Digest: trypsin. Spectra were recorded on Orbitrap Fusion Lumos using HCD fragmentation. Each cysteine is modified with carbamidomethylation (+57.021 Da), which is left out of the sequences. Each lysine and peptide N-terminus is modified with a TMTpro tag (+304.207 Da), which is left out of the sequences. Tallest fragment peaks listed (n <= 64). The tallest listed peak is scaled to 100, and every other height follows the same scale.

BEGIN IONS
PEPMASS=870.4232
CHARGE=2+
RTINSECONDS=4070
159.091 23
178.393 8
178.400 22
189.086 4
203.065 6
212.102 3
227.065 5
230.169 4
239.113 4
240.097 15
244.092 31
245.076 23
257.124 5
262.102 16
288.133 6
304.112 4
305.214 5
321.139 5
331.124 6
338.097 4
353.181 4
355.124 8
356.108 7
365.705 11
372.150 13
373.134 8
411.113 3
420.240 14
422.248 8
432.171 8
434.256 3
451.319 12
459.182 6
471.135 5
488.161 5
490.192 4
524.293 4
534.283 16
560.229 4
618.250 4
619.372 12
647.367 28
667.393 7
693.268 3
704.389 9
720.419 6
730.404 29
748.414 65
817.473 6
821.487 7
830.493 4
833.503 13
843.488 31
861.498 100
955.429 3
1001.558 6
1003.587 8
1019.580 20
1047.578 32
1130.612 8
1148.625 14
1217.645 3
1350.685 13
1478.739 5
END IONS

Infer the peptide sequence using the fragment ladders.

In neutral form, the 2+ precursor at m/z 870.4232 has a mass of 1738.832 Da.

Series: b; read from: N-terminus; start: a proton (1.007):
b1 420.240: +419.233 = D with the terminal +304.21
b2 534.283: +114.043 = N
b3 647.367: +113.084 = L/I
b4 748.414: +101.047 = T
b5 861.498: +113.084 = L/I
b6 1047.578: +186.080 = W
b7 1148.625: +101.047 = T
b9 1350.685: +202.060 = perhaps A + M, or D + S (order unknown)
b10 1478.739: +128.054 = Q
From the last b ion to the whole peptide (MH+ - H2O): 243.09 = perhaps D + Q, or E + N, or G + W (order unknown)

Together the steps give DNLTLWT[202.060 Da]Q[243.09 Da], with each open stretch written as its mass. I and L are not distinguished.

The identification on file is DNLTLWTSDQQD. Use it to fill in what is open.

202.060: SD, 202.059 by calculation
243.09: QD, 243.086 by calculation
Calculated mass 1738.833 Da; observed 1738.832 Da.

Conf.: high
Assigned peaks: {"861.498": "b5", "748.414": "b4", "1047.578": "b6", "244.092": "y2-H2O", "843.488": "b5-H2O", "730.404": "b4-H2O", "647.367": "b3", "245.076": "y2-NH3", "159.091": "Imm-W", "1019.580": "a6", "262.102": "y2", "534.283": "b2", "1148.625": "b7", "420.240": "b1", "372.150": "y3-H2O", "833.503": "a5", "1350.685": "b9", "619.372": "a3", "1130.612": "b7-H2O", "373.134": "y3-NH3", "432.171": "internal TSDQ", "288.133": "internal WT", "331.124": "internal SDQ", "720.419": "a4", "203.065": "internal SD", "459.182": "internal SDQQ", "488.161": "y4-NH3", "1478.739": "b10", "257.124": "internal QQ", "305.214": "cleaved tag", "304.112": "internal TSD", "189.086": "internal TS", "490.192": "internal WTSD", "693.268": "y6", "1217.645": "b8-H2O"}